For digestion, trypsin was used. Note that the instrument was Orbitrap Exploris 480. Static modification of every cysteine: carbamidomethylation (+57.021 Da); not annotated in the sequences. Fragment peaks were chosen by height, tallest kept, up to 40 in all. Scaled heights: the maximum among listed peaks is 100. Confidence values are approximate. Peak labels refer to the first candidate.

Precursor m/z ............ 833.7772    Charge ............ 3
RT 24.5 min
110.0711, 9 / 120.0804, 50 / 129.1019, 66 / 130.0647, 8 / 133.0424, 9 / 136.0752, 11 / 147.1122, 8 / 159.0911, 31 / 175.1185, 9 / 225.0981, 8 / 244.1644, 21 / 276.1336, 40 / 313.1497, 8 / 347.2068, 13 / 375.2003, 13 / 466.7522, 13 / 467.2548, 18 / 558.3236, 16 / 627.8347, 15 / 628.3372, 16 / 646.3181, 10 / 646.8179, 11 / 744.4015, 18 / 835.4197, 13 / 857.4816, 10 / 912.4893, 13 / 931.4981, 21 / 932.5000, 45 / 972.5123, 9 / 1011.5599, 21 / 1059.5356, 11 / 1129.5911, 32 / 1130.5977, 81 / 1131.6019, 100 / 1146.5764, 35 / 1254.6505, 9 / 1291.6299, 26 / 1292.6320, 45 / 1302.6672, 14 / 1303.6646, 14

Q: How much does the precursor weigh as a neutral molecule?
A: Taking the proton mass 1.00728 off the m/z and then multiplying by 3 gives 2498.310 Da.

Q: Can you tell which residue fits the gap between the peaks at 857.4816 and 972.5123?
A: Observed difference: 115.0307. Matching residue: aspartate (D). Residue mass: 115.0269.

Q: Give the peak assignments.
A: 110.0711 [imm. H], 129.1019 [y1-H2O], 136.0752 [imm. Y], 147.1122 [y1], 159.0911 [imm. W], 244.1644 [y2], 558.3236 [y5], 627.8347 [b11(2+)], 628.3372 [b11(2+) 13C], 744.4015 [y6], 857.4816 [y7], 912.4893 [b8], 972.5123 [y8], 1011.5599 [b9], 1059.5356 [y9], 1146.5764 [y10], 1254.6505 [b11], 1302.6672 [y12], 1303.6646 [y12 13C]

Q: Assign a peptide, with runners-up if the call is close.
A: LKEGAHYLVWGVSSDLWGEKPK (prob. 90%)
Probably co-isolated: AGFVCPTPPYQSLAR (2+, m/z 832.42): 175.1185 [y1], 276.1336 [b3], 375.2003 [b4], 931.4981 [y8], 1129.5911 [y10]